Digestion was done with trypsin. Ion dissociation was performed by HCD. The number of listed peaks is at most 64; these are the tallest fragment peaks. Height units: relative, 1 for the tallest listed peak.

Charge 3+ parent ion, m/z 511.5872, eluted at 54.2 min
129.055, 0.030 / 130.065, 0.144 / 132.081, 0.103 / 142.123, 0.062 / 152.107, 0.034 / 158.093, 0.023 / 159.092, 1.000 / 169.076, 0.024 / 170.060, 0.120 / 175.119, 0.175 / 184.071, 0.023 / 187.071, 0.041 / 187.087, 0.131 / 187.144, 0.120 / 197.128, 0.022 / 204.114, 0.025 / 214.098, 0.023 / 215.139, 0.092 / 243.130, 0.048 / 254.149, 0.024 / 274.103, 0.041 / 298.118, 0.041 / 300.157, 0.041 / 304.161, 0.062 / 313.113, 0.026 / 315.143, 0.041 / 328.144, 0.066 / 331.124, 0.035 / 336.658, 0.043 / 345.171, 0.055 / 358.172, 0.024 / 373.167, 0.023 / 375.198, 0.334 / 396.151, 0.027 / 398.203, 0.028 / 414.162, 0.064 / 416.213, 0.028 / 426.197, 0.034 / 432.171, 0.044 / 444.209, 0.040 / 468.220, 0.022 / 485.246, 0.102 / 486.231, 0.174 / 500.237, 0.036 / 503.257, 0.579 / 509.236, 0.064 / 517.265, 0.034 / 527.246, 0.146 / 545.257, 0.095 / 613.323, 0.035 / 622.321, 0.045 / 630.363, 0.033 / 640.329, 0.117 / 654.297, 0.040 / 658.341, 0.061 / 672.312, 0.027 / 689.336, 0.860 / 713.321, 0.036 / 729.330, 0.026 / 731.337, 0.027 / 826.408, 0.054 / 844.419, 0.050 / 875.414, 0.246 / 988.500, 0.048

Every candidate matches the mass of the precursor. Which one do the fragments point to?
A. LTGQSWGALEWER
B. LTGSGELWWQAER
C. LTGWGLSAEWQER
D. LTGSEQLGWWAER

B, LTGSGELWWQAER. Counting the matched b and y ions gives 3 for A, 13 for B, 3 for C and 4 for D.

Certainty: secure
What each peak is: y1-17 (158.093), Imm-W (159.092), y1 (175.119), internal GE (187.071), a2 (187.144), b2-18 (197.128), b2 (215.139), y4-18^2+ (243.130), b3-18 (254.149), internal SGE (274.103), internal GEL (300.157), y2 (304.161), internal WQ (315.143), internal GSGE (331.124), y5-17^2+ (336.658), y5^2+ (345.171), y3-17 (358.172), internal WW (373.167), y3 (375.198), b5-18 (398.203), b5 (416.213), y4-18 (485.246), y4-17 (486.231), y4 (503.257), a6 (517.265), b6-18 (527.246), b6 (545.257), b7-18 (640.329), b7 (658.341), y5-17 (672.312), y5 (689.336), b8-18 (826.408), b8 (844.419), y6 (875.414), y7 (988.500)